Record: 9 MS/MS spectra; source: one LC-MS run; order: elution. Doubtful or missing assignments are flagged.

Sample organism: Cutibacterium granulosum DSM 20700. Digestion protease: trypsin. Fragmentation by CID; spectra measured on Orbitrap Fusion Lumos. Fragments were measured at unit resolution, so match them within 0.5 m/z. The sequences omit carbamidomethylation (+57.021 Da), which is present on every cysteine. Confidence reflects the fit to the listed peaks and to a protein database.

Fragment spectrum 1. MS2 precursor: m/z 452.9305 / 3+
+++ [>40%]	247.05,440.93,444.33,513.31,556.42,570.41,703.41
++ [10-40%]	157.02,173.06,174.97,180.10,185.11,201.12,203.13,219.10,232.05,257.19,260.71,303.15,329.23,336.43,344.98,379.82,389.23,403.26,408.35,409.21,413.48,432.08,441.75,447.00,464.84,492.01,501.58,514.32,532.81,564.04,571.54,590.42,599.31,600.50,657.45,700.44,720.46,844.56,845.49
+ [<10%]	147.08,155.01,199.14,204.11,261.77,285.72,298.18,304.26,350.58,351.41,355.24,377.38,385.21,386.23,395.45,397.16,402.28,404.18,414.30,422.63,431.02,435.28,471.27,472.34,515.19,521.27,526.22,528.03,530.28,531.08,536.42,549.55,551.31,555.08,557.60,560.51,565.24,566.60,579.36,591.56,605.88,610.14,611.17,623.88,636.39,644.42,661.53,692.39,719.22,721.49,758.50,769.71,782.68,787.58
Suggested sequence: VRFPVTSGPLAGR
Confidence in the match: very strong
Ion assignments: y1 = 174.97, y2 = 232.05, y3 = 303.15, y5 = 513.31, y6 = 570.41, y6(2+) = 285.72, y7 = 657.45, y7(2+) = 329.23, y8 = 758.50, y8(2+) = 379.82, y11(2+) = 551.31, b3 = 403.26, b5 = 599.31, b6 = 700.44, b7 = 787.58, b8 = 844.56, b9(2+) = 471.27, b10(2+) = 528.03, y5 iso1 = 514.32, y6 iso1 = 571.54

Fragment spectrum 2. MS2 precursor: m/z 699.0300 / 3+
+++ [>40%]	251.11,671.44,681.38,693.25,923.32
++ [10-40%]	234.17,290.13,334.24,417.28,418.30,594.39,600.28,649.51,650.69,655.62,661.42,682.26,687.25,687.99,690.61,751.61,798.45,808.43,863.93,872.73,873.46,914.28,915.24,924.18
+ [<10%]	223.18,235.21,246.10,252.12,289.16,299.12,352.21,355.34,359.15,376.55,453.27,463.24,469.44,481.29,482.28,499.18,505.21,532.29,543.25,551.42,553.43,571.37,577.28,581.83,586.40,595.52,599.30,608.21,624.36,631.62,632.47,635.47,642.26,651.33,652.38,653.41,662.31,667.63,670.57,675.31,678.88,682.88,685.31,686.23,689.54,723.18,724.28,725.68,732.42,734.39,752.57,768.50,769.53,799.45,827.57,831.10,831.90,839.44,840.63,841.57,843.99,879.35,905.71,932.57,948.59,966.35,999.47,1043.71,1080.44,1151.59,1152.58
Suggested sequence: LHTELGFPTVTMHVN[+0.9840]NRK
Confidence in the match: moderate
Lower-ranked matches: LHTELGFPTVTMHVNN[+0.9840]RK (very weak)
The doubt is over which residue is modified.
Ion assignments (top candidate): y3 = 417.28, y4 = 532.29, y6 = 768.50, y11(2+) = 649.51, y13(2+) = 751.61, y15(2+) = 872.73, y16(2+) = 923.32, y17(3+) = 661.42, b2 = 251.11, b3 = 352.21, b4 = 481.29, b5 = 594.39, b6 = 651.33, b7 = 798.45, b3-18 = 334.24, b4-18 = 463.24, b15-18(2+) = 831.10, a2 = 223.18, b12-18(2+) or y17-18(3+) = 655.62, precursor-18(3+) = 693.25, y3 iso1 = 418.30

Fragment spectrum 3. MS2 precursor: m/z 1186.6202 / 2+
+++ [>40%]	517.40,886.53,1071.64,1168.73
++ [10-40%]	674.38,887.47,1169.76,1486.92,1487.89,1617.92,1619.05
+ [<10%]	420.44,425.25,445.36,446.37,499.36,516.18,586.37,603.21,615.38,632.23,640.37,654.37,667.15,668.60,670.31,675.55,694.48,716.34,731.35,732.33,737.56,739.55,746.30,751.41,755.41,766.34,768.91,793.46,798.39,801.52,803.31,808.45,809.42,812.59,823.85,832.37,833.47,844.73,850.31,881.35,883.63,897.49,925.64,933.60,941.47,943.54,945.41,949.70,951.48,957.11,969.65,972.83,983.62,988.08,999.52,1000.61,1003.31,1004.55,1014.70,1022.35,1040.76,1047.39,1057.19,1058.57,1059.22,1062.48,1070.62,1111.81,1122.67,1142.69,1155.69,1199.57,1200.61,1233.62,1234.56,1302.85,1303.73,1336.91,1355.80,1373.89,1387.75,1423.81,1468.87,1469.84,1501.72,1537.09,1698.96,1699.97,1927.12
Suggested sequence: IVVIGTGN[+0.9840]GHSHEAIPDLDVTAR
Confidence in the match: strong
Ion assignments: y4 = 446.37, y6 = 674.38, y8 = 886.53, y9 = 999.52, y10 = 1070.62, y12 = 1336.91, y13 = 1423.81, y15 = 1617.92, b7 = 640.37, b8 = 755.41, b9 = 812.59, b10 = 949.70, b13 = 1302.85, b14 = 1373.89, b15 = 1486.92, b17 = 1698.96, b19 = 1927.12, y20-18(2+) = 1022.35, y21-18(2+) = 1071.64, b8-18 = 737.56, b12-18 = 1155.69, b14-18 = 1355.80, b15-18 = 1468.87, y6 iso1 = 675.55, y8 iso1 = 887.47, b15 iso1 = 1487.89, y15 iso1 = 1619.05, b17 iso1 = 1699.97

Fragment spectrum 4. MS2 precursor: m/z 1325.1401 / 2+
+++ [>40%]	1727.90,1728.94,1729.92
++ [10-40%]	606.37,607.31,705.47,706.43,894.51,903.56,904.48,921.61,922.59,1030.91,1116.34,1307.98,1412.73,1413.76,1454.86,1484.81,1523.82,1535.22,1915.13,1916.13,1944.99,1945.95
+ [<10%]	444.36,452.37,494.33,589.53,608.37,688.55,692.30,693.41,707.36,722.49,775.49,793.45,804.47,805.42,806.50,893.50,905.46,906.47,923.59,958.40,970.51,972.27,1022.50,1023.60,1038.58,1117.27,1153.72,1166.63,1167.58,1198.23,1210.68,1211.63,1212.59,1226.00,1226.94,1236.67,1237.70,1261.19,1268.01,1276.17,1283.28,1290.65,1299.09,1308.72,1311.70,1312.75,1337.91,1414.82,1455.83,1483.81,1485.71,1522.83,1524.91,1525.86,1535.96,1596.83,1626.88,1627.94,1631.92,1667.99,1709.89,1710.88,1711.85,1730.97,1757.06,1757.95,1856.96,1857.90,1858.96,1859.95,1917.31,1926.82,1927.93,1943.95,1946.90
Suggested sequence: VHQ[+0.9840]QIVSEPFATTGMEGNYDVVAR
Confidence in the match: weak
Lower-ranked matches: VHQQ[+0.9840]IVSEPFATTGMEGNYDVVAR (weak)
The doubt is over which residue is modified.
Ion assignments (top candidate): y4 = 444.36, y6 = 722.49, y8 = 893.50, y9 = 1022.50, y10 = 1153.72, y11 = 1210.68, y12 = 1311.70, y13 = 1412.73, y14 = 1483.81, y16 = 1727.90, y17 = 1856.96, y18 = 1943.95, b4 = 494.33, b5 = 607.31, b6 = 706.43, b7 = 793.45, b8 = 922.59, b10 = 1166.63, b11 = 1237.70, b18 = 1927.93, y6-17 = 705.47, y16-18 = 1709.89, b6-18 = 688.55, b7-18 = 775.49, b8-18 = 904.48, a8 = 894.51, a16 = 1728.94, b5 iso1 = 608.37, b6 iso1 = 707.36, b8 iso1 = 923.59, y11 iso1 = 1211.63, y17 iso1 = 1857.90

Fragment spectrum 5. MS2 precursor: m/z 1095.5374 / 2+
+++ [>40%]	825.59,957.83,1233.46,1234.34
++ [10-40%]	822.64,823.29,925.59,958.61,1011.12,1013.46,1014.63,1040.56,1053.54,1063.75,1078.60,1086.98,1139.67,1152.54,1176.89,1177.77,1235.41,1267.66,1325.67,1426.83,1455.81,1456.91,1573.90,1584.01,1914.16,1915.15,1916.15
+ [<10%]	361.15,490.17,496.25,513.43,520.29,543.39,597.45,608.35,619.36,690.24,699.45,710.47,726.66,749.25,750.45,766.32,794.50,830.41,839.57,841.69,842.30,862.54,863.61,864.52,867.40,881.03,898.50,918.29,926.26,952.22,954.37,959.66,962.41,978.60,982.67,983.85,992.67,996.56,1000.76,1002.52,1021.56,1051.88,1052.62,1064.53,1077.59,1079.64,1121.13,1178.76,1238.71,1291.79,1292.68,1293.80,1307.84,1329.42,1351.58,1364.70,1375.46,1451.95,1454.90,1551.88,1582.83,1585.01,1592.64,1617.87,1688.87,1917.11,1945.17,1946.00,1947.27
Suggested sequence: YGGTEVKYDGQ[+0.9840]EYLLLNAR
Confidence in the match: weak
Lower-ranked matches: YGGTEVKYDGQEYLLLN[+0.9840]AR (very weak)
The doubt is over which residue is modified.
Ion assignments (top candidate): y6 = 699.45, y7 = 862.54, y10 = 1177.77, y11 = 1292.68, y12 = 1455.81, y13 = 1584.01, y14(2+) = 842.30, b8 = 898.50, b9 = 1013.46, b17 = 1945.17, b4-18 = 361.15, b5-18 = 490.17, b9-17 = 996.56, b10-18 = 1052.62, b10-17 = 1053.54, precursor-18(2+) = 1086.98, y10 iso1 = 1178.76, y12 iso1 = 1456.91, y13 iso1 = 1585.01, b17 iso1 = 1946.00

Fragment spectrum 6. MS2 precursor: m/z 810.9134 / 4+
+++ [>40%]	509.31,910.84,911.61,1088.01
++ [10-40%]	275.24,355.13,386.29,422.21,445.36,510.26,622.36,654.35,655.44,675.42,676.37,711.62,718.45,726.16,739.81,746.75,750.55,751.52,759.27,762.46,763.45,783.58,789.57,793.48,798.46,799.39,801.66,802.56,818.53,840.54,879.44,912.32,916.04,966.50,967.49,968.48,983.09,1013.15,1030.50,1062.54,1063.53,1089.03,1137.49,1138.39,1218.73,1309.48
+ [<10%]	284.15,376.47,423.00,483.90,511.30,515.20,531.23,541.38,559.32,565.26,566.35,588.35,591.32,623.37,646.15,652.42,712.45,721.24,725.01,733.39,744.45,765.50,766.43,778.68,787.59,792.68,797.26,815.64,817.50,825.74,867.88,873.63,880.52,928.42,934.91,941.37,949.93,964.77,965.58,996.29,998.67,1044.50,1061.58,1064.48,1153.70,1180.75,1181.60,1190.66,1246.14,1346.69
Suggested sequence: VVFVHNYNVSPAEHIIPAADVSEQISM[+15.9949]AGK at M+2
Confidence in the match: very weak
Lower-ranked matches: VVFVHN[+0.9840]YNVSPAEHIIPAADVSEQISM[+15.9949]AGK at M+1 (very weak); VVFVHNYN[+0.9840]VSPAEHIIPAADVSEQISM[+15.9949]AGK at M+1 (very weak)
Either deamidation, or the instrument picked a heavier isotope.
Ion assignments (top candidate): y3 = 275.24, y4 = 422.21, y5 = 509.31, y6 = 622.36, y7 = 750.55, y8 = 879.44, y9 = 966.50, y9(2+) = 483.90, y23(2+) = 1190.66, b4 = 445.36, b20(2+) = 1088.01, b21(2+) = 1137.49, b22(2+) = 1180.75, b24(2+) = 1309.48, y7-17 = 733.39, b16(2+) or b25(3+) = 910.84, y5 iso1 = 510.26, y6 iso1 = 623.37, y7 iso1 = 751.52, y8 iso1 = 880.52, y9 iso1 = 967.49

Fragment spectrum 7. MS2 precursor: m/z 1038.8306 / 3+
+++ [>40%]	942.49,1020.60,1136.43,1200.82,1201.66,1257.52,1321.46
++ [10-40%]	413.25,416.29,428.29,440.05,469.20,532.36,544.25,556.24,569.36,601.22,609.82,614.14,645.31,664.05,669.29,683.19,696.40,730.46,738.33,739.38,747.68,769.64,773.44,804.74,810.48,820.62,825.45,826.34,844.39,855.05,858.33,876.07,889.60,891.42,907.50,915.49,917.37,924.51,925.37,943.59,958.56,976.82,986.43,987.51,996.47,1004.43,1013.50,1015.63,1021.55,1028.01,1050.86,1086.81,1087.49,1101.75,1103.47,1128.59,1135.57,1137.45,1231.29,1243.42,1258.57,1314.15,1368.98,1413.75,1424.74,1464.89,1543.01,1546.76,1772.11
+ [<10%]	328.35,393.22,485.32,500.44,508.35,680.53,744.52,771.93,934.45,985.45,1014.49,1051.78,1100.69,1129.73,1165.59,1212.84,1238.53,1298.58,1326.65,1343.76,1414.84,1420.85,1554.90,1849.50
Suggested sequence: GETGQQLEVACSQALQAQ[+0.9840]IDAGNVTMHTR
Confidence in the match: strong
Lower-ranked matches: GETGQQLEVACSQALQ[+0.9840]AQIDAGNVTMHTR (very weak)
The doubt is over which residue is modified.
Ion assignments (top candidate): y3 = 413.25, y4 = 544.25, y5 = 645.31, y6 = 744.52, y7 = 858.33, y8 = 915.49, y9 = 986.43, y12 = 1343.76, y14(2+) = 771.93, y20(2+) = 1086.81, y21(2+) = 1136.43, y22(2+) = 1200.82, y23(2+) = 1257.52, y24(2+) = 1321.46, y27(2+) = 1464.89, b6 = 601.22, b9 = 942.49, b10 = 1013.50, b14(2+) = 730.46, b21(2+) = 1100.69, b7-18 = 696.40, b8-18 = 825.45, b9-17 = 925.37, b10-17 = 996.47, b12-17 = 1243.42, b9-18 or y25(3+) = 924.51, b8-18 iso1 = 826.34, b9 iso1 = 943.59, y9 iso1 = 987.51, b10 iso1 = 1014.49

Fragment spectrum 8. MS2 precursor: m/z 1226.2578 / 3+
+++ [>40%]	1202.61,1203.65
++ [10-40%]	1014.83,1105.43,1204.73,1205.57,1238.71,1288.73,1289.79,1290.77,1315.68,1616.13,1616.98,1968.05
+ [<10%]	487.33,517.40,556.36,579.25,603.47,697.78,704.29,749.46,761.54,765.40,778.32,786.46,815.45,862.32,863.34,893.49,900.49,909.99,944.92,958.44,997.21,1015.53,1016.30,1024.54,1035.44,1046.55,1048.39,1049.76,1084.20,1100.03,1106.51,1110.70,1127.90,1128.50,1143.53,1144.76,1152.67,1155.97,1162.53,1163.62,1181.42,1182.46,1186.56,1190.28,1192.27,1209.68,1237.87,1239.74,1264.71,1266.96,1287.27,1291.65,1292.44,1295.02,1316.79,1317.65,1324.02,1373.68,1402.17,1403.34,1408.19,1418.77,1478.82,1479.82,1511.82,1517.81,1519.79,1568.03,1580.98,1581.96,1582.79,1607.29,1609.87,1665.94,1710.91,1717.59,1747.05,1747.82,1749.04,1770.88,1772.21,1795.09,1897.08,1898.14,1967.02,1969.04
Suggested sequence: no confident match

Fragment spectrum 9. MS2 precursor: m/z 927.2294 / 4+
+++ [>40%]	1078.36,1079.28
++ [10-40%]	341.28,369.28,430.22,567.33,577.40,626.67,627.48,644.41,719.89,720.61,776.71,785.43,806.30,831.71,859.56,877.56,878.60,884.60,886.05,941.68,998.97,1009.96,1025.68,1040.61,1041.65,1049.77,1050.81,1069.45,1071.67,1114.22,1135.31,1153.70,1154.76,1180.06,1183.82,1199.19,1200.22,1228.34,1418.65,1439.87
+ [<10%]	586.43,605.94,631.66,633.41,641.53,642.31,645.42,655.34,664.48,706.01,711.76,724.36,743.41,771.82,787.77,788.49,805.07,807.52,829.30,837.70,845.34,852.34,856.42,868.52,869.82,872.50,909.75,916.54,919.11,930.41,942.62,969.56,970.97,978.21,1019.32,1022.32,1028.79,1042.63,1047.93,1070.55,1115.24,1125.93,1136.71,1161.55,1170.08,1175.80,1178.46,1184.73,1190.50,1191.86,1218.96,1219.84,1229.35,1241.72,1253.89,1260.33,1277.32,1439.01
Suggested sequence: VGVIPTPAAAYLVGELGTDLGVMLSASHNPMPDN[+0.9840]GIK
Confidence in the match: strong
Ion assignments: y6 = 644.41, y8 = 872.50, y11(2+) = 605.94, y12(2+) = 641.53, y16(2+) = 856.42, y18(2+) = 941.68, y19(2+) = 998.97, y20(2+) = 1049.77, y21(2+) = 1078.36, y23(2+) = 1199.19, y25(2+) = 1277.32, b4 = 369.28, b6 = 567.33, b7 = 664.48, b10 = 877.56, b11 = 1040.61, b12 = 1153.70, b9-18 = 788.49, b10-18 = 859.56, a4 = 341.28, b20(2+) or y9-17 = 969.56, y6 iso1 = 645.42, b11 iso1 = 1041.65, b12 iso1 = 1154.76